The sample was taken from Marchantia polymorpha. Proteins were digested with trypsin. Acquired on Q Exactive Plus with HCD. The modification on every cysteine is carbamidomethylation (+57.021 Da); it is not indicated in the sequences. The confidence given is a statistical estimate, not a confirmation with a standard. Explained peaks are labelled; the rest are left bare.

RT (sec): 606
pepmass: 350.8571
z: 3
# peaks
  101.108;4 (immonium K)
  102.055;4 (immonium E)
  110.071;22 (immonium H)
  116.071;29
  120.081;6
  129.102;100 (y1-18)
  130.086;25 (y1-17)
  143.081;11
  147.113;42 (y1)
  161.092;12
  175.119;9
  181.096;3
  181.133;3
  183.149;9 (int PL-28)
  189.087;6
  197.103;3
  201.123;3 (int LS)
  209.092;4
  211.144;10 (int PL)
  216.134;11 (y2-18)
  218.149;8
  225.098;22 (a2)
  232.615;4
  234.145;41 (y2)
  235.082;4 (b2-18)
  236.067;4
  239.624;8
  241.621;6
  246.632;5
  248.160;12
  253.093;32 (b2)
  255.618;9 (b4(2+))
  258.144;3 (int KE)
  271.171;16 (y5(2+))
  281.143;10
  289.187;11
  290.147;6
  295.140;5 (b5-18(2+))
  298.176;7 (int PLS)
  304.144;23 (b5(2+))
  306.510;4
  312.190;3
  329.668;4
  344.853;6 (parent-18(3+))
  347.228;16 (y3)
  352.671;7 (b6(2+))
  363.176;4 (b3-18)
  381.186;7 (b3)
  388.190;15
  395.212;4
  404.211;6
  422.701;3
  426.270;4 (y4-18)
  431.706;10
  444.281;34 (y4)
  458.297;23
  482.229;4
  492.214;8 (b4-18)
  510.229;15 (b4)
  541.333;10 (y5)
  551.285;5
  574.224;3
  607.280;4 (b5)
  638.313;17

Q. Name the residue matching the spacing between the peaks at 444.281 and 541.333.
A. Peak-to-peak difference 97.052; matches proline (P), residue mass 97.053.

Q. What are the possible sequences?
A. DHKEPPLSK, 99%
Likely interfering peptide: STSHSFDAAK/3 at m/z 350.83, with 189.087 b2 | 218.149 y2 | 289.187 y3 | 404.211 y4 | 551.285 y5 | 638.313 y6